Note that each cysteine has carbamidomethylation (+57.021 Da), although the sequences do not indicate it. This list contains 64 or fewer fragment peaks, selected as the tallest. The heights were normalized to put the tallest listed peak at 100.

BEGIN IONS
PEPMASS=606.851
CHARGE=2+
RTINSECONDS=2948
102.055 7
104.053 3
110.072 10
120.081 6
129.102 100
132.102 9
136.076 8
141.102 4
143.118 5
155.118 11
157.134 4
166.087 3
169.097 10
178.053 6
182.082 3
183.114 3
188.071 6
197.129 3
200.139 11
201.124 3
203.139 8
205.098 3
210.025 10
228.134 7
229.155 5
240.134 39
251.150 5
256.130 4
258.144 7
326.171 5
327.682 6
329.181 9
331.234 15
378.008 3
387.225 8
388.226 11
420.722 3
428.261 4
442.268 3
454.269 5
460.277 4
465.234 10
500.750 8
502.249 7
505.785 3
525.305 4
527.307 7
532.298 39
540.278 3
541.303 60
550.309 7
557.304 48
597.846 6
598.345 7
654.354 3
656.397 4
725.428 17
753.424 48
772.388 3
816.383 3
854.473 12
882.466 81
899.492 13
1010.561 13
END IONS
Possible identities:
#1 RGTLEPVEKAL (confidence 0.99)
Elemental formula: C53H93N15O17
Monoisotopic mass: 1211.6874 Da
Cleavages seen: 7 of 10
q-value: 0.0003
Order not fixed by the main ion series: R1-L4
Peaks accounted for: 102.055 is E immonium; 132.102 is y1; 197.129 is internal PV; 200.139 is internal KA; 203.139 is y2; 240.134 is internal EK-H2O; 258.144 is internal EK; 326.171 is internal EPV; 327.682 is b6^2; 329.181 is internal EKA; 331.234 is y3; 428.261 is b4; 442.268 is y4-H2O; 454.269 is internal PVEK; 460.277 is y4; 505.785 is b9^2; 525.305 is internal PVEKA; 532.298 is b10-H2O^2; 540.278 is b5-NH3; 541.303 is b10^2; 557.304 is b5; 597.846 is p-H2O^2; 598.345 is p-H2O^2 isotope; 654.354 is b6; 656.397 is y6; 725.428 is a7; 753.424 is b7; 854.473 is a8; 882.466 is b8; 1010.561 is b9

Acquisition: This sample is of Homo sapiens origin. Conditions of this sample: material: prefrontal cortex, sarkosyl-insoluble filament extract; clinical group: FTLD-TDP type C; extract: sarkosyl-insoluble, chymotrypsin digest; fraction: 2. Cleavage enzyme: chymotrypsin. The fragmentation method was HCD, and the measurements were made on Q Exactive Plus.